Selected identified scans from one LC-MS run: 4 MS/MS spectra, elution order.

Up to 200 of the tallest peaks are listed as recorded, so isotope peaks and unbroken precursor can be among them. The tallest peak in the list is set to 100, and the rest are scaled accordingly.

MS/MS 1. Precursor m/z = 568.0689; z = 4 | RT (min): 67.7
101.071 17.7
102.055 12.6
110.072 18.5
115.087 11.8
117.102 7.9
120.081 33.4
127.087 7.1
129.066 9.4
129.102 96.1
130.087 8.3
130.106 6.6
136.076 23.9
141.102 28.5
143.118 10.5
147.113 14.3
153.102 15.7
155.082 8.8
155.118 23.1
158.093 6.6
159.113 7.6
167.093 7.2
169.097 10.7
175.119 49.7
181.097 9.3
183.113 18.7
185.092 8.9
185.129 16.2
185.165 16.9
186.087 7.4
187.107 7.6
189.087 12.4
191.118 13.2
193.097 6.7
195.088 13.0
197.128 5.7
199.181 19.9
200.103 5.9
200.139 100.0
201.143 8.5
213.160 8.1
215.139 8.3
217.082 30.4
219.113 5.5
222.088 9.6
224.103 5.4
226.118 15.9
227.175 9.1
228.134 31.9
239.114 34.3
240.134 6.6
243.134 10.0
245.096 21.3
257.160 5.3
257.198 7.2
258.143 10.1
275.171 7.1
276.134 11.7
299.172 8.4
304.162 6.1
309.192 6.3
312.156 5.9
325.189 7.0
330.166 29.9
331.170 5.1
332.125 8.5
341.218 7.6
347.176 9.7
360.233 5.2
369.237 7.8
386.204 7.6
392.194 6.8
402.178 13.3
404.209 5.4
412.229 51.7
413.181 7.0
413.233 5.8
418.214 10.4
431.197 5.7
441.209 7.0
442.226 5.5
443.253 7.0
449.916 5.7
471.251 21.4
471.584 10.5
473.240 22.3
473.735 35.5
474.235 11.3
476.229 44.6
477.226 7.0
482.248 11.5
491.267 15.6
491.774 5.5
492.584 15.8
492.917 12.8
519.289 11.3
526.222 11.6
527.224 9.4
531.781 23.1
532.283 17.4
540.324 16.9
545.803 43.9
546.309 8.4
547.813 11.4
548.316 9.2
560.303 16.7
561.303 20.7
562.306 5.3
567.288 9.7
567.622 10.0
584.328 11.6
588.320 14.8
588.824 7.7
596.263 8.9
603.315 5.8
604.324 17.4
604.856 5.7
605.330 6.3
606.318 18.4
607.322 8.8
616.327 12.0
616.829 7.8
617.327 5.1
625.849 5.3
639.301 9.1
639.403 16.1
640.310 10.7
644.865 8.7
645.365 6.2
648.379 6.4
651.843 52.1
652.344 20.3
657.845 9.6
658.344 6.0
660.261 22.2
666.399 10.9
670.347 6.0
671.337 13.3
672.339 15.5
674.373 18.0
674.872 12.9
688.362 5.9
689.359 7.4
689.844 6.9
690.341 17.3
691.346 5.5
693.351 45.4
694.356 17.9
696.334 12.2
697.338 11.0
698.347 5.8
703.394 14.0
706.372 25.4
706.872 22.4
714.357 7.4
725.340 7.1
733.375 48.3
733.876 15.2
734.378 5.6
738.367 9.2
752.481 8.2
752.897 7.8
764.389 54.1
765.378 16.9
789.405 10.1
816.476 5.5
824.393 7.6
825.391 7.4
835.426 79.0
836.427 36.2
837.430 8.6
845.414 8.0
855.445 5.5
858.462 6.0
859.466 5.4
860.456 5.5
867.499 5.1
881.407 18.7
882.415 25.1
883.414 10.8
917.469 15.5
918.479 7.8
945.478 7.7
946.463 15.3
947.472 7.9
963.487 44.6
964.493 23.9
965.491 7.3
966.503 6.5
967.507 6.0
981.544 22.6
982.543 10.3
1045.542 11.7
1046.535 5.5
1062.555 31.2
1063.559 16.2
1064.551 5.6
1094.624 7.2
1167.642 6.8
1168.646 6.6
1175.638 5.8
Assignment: KKPAGPSVSELIVQAASSSKER
Est. probability: 99%
Other contenders: none
Formula: C97H169N29O33 | Share of listed intensity explained: 35%
Marked peaks: Imm-Q 101.07, Imm-E 102.06, b2^2 129.10, y1-NH3 158.09, y1 175.12, int PAG 226.12, b2 257.20, int VQA 299.17, y2 304.16, int SEL-H2O 312.16, b7-NH3^2 325.19, int SEL 330.17, int SEL 13C 331.17, int IVQ 341.22, y6^2 347.18, y8^2 418.21, int SELI 443.25, y9-H2O^2 473.24, y9-NH3^2 473.74, y9-NH3^2 13C 474.24, y9^2 482.25, b10^2 491.27, y4 519.29, y10^2 531.78, y10^2 13C 532.28, b11^2 547.81, b11^2 13C 548.32, b18^3 584.33, y11^2 588.32, y11^2 13C 588.82, y5 606.32, y5 13C 607.32, y12^2 644.87, y12^2 13C 645.37, b7-H2O 648.38, b7 666.40, y6 693.35, y6 13C 694.36, y14^2 752.90, y7 764.39, y8 835.43, y8 13C 836.43, y8 13C2 837.43, y9-H2O 945.48, y9-NH3 946.46, y9-NH3 13C 947.47, y9 963.49, y9 13C 964.49, y9 13C2 965.49, y9 13C3 966.50, b10 981.54, b10 13C 982.54, y10 1062.56, y10 13C 1063.56, b11 1094.62, y11 1175.64

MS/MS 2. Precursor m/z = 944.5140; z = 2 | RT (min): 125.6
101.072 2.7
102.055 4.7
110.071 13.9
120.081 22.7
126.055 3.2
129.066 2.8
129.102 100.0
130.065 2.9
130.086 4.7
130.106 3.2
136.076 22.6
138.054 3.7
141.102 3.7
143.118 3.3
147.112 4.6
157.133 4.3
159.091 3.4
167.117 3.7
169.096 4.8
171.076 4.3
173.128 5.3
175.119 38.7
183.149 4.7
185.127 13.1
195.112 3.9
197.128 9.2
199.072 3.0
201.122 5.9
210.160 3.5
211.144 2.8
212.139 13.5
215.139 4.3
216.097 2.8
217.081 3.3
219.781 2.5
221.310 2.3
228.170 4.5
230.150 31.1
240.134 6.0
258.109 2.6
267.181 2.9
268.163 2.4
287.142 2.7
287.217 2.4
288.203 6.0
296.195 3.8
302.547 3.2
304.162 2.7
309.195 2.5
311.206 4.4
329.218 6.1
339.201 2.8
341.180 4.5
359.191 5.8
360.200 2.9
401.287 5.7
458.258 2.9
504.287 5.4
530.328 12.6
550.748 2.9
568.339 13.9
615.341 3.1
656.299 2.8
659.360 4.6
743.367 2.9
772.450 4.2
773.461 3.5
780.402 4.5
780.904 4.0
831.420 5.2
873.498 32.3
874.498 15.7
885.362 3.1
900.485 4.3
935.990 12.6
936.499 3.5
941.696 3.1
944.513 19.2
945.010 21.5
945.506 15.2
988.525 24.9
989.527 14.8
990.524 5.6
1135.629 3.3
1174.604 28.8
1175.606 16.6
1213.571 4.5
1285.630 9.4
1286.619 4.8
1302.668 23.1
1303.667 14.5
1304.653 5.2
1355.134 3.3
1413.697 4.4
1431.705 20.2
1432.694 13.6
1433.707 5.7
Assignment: KVTKEQWDTIEELIR
Est. probability: 99%
Other contenders: none
Formula: C84H138N22O27 | Share of listed intensity explained: 59%
Marked peaks: Imm-Q 101.07, Imm-E 102.06, Imm-W 159.09, int VT-CO 173.13, y1 175.12, int TI-H2O 197.13, int DT-H2O 199.07, int VT 201.12, b2-H2O 210.16, b2-NH3 211.14, int TK-H2O 212.14, int TI 215.14, int DT 217.08, b2 228.17, int TK 230.15, int EQ 258.11, y2 288.20, b3-H2O 311.21, b3 329.22, int TKE-H2O 341.18, int TKE 359.19, y3 401.29, int VTKE 458.26, y4 530.33, b5-H2O 568.34, y5 659.36, y6 772.45, y12^2 780.40, y12^2 13C 780.90, y7 873.50, y7 13C 874.50, b7 900.49, prec-NH3^2 935.99, prec-NH3^2 13C 936.50, prec^2 944.51, prec^2 13C 945.01, prec^2 13C2 945.51, y8 988.53, y8 13C 989.53, y8 13C2 990.52, y9 1174.60, y9 13C 1175.61, y10-NH3 1285.63, y10 1302.67, y10 13C 1303.67, y11-H2O 1413.70, y11 1431.71

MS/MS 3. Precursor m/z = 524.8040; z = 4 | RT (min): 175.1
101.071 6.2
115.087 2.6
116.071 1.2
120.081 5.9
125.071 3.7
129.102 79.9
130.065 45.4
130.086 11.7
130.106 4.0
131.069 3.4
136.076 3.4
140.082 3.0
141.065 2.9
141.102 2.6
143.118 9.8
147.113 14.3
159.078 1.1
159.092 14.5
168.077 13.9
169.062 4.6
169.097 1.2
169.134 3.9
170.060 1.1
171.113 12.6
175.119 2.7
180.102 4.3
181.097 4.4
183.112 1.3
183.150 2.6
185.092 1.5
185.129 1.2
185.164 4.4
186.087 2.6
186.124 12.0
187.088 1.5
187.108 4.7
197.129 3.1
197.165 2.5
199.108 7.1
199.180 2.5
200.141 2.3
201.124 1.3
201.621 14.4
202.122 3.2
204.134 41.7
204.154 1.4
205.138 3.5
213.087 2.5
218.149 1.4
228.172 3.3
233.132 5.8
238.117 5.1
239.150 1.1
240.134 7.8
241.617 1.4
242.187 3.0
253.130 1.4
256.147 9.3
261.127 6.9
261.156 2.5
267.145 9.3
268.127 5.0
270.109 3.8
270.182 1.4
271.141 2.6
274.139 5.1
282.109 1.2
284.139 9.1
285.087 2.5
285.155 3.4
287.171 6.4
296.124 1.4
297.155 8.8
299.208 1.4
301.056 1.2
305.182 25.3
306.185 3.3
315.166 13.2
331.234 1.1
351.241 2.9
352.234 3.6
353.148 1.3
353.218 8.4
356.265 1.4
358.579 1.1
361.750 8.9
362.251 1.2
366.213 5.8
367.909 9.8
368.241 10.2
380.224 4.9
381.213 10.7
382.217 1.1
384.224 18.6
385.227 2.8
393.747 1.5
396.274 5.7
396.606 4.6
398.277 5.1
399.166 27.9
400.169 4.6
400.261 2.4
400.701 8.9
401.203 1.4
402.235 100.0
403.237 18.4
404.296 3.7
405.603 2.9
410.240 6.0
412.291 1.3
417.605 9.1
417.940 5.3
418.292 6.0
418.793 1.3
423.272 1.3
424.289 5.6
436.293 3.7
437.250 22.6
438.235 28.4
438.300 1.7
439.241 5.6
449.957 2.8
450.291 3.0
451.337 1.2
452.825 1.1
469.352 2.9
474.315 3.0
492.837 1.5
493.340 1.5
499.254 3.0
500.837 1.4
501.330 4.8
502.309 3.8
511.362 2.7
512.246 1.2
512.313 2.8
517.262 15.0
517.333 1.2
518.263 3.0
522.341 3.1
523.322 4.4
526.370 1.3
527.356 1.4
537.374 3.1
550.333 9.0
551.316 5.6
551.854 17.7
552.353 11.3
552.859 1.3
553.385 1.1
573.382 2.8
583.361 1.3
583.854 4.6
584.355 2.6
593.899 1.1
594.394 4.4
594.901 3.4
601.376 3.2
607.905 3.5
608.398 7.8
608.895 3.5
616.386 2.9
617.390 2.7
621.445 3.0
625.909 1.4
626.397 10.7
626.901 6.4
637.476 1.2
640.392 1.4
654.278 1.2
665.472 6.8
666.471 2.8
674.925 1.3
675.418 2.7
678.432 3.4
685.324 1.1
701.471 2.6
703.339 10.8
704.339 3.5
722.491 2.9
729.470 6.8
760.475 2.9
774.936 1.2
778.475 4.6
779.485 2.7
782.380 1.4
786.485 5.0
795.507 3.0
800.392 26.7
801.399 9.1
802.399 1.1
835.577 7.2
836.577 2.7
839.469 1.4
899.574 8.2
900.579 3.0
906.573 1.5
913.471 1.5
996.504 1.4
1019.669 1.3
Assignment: QGVLGIKVKIM(ox)LPWDPTGK
Est. probability: 99%
Other contenders: none
Formula: C97H162N24O25S | Share of listed intensity explained: 60%
Marked peaks: a1 101.07, y1-H2O 129.10, y1-NH3 130.09, y1-H2O 13C 130.11, int TG-H2O 141.07, int LG-CO 143.12, y1 147.11, int TG 159.08, Imm-W 159.09, b2-H2O 168.08, b2-NH3 169.06, int LG 171.11, int PT-H2O 181.10, int DP-CO 185.09, b2 186.09, y2-H2O 186.12, y2-NH3 187.11, int PT 199.11, y4^2 201.62, y4^2 13C 202.12, y2 204.13, y2 13C 205.14, int DP 213.09, int KV 228.17, int IM(ox)-CO 233.13, int IK 242.19, int IM(ox) 261.13, b3-H2O 267.15, b3-NH3 268.13, int GVL 270.18, int PW 284.14, b3 285.16, y3-H2O 287.17, int GIK 299.21, y3 305.18, y3 13C 306.19, int KVK 356.27, b4-NH3 381.21, b4-NH3 13C 382.22, y4-H2O 384.22, y4-H2O 13C 385.23, int GIKV 398.28, int PWD 399.17, int PWD 13C 400.17, y7^2 400.70, y7^2 13C 401.20, y4 402.24, y4 13C 403.24, int LGIK 412.29, b5-H2O 437.25, b5-NH3 438.24, b5-NH3 13C 439.24, int IKVK 469.35, y5-H2O 499.25, int KIM(ox)L 502.31, int LPWD 512.25, y5 517.26, y5 13C 518.26, b6-H2O 550.33, b6-NH3 551.32, b11-H2O^2 583.36, b11-NH3^2 583.85, b11-NH3^2 13C 584.36, b12-NH3^2 640.39, b7-H2O 678.43, y6-H2O 685.32, y6 703.34, y6 13C 704.34, b8-NH3 778.48, b8-NH3 13C 779.49, y7-H2O 782.38, b8 795.51, y7 800.39, y7 13C 801.40, y7 13C2 802.40, b15-NH3^2 839.47, b9-NH3 906.57, y8 913.47, b10-NH3 1019.67

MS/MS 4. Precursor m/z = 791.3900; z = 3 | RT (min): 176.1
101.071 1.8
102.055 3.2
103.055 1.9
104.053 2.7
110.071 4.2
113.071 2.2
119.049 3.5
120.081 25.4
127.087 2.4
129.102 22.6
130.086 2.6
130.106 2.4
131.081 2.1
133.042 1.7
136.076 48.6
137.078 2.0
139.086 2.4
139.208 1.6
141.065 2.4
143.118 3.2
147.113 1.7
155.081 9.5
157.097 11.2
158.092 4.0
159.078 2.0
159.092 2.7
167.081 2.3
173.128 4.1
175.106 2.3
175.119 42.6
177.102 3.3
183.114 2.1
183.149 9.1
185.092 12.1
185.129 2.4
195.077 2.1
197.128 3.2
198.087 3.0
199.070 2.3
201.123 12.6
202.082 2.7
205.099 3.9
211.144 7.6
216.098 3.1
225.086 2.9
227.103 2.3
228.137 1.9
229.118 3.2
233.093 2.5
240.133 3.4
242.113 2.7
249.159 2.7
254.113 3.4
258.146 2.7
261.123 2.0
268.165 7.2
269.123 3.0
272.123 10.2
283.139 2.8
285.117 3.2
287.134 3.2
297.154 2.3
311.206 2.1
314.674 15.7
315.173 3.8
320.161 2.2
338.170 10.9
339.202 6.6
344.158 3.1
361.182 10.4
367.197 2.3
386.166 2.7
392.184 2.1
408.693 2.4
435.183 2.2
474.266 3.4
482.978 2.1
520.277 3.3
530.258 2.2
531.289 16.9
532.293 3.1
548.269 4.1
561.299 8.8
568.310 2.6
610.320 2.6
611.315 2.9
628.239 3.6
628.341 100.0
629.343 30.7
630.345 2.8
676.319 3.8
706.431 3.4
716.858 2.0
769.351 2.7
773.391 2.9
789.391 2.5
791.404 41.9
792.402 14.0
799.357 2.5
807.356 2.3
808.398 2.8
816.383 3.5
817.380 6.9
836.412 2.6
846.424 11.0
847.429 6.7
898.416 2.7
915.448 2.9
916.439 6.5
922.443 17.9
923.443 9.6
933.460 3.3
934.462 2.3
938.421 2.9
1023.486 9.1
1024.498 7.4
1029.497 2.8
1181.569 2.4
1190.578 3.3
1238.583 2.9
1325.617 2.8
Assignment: (carb)-KDLYANTVLSGGSTMYPGIADR
Est. probability: 85%
Other contenders: KDLYANNVLSGGTTM(ox)YPGIADR (5%)
Formula: C102H162N28O35S | Share of listed intensity explained: 53%
Marked peaks for the first candidate: Imm-M 104.05, int PG-CO 127.09, Imm-Y 136.08, Imm-Y 13C 137.08, int PG 155.08, y1-NH3 158.09, int TV-CO 173.13, y1 175.12, int TV-H2O 183.11, int IA 185.13, int NT-H2O 198.09, int TV 201.12, int SGG 202.08, int TM-CO 205.10, int NT 216.10, int DL 229.12, int TM 233.09, int LSG-H2O 240.13, int LSG 258.15, int YP 261.12, int PGI 268.17, b2-H2O 269.12, b2 287.13, y6^2 314.67, y6^2 13C 315.17, int PGIA 339.20, y3-NH3 344.16, y3 361.18, y4 474.27, y5 531.29, y5 13C 532.29, y6-NH3 611.32, y6 628.34, y6 13C 629.34, y6 13C2 630.35, b14-H2O^2 716.86, y7-H2O 773.39, y8 922.44, y8 13C 923.44, y9 1023.49, y9 13C 1024.50

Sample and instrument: The sample was taken from Homo sapiens. Recorded for this sample: material: primary fibroblasts; treatment: untreated control; extract: nuclear protein fraction; method: LC-MS/MS Q Exactive, data-dependent, label-free. The digestion used trypsin. Fragmentation = HCD.